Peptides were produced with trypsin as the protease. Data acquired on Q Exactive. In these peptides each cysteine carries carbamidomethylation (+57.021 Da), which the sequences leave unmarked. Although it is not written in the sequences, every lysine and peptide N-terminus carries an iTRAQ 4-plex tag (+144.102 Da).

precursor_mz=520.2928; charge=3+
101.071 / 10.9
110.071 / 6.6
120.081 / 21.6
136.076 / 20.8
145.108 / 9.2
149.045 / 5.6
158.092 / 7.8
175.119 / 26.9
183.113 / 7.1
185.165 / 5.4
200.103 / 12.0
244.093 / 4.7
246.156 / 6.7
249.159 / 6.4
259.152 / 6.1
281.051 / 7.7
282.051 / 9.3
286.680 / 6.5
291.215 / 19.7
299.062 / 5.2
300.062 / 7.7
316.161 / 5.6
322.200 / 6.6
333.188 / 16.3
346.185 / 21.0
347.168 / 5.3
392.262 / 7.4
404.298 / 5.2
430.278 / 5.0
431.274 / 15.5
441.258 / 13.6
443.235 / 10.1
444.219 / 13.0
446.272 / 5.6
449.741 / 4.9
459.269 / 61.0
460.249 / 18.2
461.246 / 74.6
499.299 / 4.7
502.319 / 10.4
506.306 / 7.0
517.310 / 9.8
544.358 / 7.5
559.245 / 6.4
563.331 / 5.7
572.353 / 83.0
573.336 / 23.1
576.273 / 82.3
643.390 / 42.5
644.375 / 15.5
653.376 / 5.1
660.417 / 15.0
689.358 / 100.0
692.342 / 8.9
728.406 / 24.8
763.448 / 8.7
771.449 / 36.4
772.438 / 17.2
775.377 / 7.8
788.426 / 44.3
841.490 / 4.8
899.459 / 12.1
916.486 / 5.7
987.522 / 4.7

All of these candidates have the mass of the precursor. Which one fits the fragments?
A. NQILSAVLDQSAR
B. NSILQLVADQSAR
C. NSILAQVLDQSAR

NSILAQVLDQSAR, candidate C.

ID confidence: high, 99%
Interpreted peaks: {"101.071": "imm. Q", "145.108": "whole tag", "158.092": "y1-NH3", "175.119": "y1", "200.103": "internal AQ", "244.093": "internal DQ", "246.156": "y2", "259.152": "b1", "316.161": "y3-NH3", "333.188": "y3", "346.185": "b2", "431.274": "a3", "441.258": "b3-H2O", "443.235": "y4-H2O", "444.219": "y4-NH3", "449.741": "y8-H2O++", "459.269": "b3", "461.246": "y4", "544.358": "a4", "559.245": "y5-NH3", "572.353": "b4", "576.273": "y5", "643.390": "b5", "689.358": "y6", "771.449": "b6", "788.426": "y7", "899.459": "y8-NH3", "916.486": "y8", "987.522": "y9"}